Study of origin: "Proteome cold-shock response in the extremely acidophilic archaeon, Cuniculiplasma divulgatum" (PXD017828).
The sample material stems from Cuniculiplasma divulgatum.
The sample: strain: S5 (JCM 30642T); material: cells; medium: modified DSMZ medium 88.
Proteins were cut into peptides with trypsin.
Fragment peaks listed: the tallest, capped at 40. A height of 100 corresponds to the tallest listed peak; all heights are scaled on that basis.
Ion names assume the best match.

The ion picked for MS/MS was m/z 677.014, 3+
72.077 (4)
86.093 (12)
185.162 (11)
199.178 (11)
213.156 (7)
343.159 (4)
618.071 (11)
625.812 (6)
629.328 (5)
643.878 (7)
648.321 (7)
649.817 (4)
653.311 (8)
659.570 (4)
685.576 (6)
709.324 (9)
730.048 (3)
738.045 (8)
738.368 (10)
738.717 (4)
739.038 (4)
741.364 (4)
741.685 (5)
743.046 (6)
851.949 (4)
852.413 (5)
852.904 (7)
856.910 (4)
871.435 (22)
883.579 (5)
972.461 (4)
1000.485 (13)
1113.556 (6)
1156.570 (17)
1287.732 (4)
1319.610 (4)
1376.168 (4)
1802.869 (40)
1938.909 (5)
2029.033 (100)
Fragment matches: 1156.570 y10, 852.413 y15 2+, 1802.869 y16 +V, 199.178 a2, 2029.033 parent
Top candidate: LIVDMSTISVEQSLDNHK
P(correct): 60%